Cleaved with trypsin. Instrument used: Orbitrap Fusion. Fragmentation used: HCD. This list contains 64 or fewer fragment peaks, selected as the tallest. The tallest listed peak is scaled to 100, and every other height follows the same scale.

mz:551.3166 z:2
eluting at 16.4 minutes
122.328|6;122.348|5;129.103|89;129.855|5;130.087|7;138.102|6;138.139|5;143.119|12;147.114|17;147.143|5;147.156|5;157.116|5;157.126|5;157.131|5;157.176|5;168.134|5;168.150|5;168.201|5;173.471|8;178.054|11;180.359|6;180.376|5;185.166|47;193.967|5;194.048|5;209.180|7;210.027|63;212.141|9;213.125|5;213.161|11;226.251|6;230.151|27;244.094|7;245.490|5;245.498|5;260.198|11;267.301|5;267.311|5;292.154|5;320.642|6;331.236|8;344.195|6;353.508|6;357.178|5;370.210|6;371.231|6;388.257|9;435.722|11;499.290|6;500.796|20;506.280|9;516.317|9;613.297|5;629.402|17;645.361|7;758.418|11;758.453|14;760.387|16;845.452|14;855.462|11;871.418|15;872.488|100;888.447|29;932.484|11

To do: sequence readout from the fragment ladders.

The precursor sits at m/z 551.3166 with charge 2+, so the neutral mass is 1100.619 Da.

For the y series, read from the C-terminus and start from water plus a proton (19.018):
y1 147.114: +128.096 = K
y2 260.198: +113.084 = L/I
y3 388.257: +128.059 = Q
y4 516.317: +128.060 = Q
y5 629.402: +113.085 = L/I
y7 872.488: +243.086 = possibly D + Q, or E + N, or G + W (order not shown)
Subtracting the last y ion from MH+: 229.14 = possibly K + T (order not shown)

From a start of one proton (1.007), the b ions read from the N-terminal end:
b2 230.151: +229.144 = possibly K + T (order not shown)
b3 344.195: +114.044 = N

Joining the ladders at b 344.195 and y 629.402: 129.04 = E

What the steps support is <gap 229.144>NELQQLK; they leave the rest open. Read L as L or I.

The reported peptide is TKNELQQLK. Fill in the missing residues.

TK weighs 229.143, for the gap of 229.144.
Calculated mass 1100.619 Da; observed 1100.619 Da.

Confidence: 0.99
Labelled peaks:
147.114,y(1)
260.198,y(2)
388.257,y(3)
516.317,y(4)
629.402,y(5)
872.488,y(7)
500.796,y(8)^2
230.151,b(2)
344.195,b(3)
129.103,y(1)-18
130.087,y(1)-17
371.231,y(3)-17
499.290,y(4)-17
855.462,y(7)-17
212.141,b(2)-18
213.125,b(2)-17
357.178,internal NEL
370.210,internal LQQ